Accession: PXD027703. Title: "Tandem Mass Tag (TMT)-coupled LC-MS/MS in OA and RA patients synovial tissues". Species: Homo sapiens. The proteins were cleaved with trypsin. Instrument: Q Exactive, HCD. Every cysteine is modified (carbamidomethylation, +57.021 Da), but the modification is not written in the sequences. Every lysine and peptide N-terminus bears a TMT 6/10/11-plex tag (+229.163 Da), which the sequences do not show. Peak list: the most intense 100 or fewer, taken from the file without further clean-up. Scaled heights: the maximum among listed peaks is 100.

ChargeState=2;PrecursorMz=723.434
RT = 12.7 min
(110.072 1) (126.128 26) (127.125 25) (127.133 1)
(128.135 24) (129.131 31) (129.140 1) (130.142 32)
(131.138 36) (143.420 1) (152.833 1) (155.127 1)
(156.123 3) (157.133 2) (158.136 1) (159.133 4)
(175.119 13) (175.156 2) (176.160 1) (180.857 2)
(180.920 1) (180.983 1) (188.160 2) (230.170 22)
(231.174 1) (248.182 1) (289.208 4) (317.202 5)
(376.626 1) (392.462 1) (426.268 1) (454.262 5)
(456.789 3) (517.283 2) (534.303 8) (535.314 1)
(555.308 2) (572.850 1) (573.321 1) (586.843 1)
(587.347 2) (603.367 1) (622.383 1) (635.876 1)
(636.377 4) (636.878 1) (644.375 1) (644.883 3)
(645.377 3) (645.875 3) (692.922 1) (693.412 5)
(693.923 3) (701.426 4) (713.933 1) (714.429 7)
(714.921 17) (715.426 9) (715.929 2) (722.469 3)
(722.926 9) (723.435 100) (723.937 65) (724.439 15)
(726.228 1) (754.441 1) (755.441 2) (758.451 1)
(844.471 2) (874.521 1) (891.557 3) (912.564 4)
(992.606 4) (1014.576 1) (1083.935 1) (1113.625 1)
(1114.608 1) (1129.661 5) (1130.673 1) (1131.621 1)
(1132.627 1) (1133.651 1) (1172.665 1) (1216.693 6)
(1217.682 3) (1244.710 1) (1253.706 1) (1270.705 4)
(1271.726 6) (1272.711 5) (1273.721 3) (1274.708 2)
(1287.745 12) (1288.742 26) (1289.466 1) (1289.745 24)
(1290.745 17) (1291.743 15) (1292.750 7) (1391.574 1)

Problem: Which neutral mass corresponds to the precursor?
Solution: 1444.853 Da; that is (m/z − 1.00728) times 2.

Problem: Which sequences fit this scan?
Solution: SHTKPYVR (confidence 98%)

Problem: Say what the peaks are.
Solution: 175.119 = y1 | 534.303 = y4 | 891.557 = y5 | 992.606 = y6 | 1129.661 = y7 | 317.202 = b1 | 454.262 = b2 | 555.308 = b3 | 912.564 = b4 | 456.789 = b4 2+ | 1172.665 = b6 | 586.843 = b6 2+ | 1271.726 = b7 | 636.377 = b7 2+ | 517.283 = y4-NH3 | 874.521 = y5-NH3 | 289.208 = a1 | 426.268 = a2 | 714.429 = precursor-H2O 2+ | 714.921 = precursor-NH3 2+ | 723.435 = precursor 2+ | 110.072 = Imm-H | 230.170 = intact tag | 126.128 = reporter ion | 127.125 = reporter ion | 127.133 = reporter ion | 128.135 = reporter ion | 129.131 = reporter ion | 129.140 = reporter ion | 130.142 = reporter ion | 131.138 = reporter ion | 231.174 = intact tag isotope | 587.347 = b6 2+ isotope | 636.878 = b7 2+ isotope | 715.426 = precursor-NH3 2+ isotope | 715.929 = precursor-NH3 2+ 2nd isotope | 723.937 = precursor 2+ isotope | 724.439 = precursor 2+ 2nd isotope | 1130.673 = y7 isotope

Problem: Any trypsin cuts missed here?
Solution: No site was missed.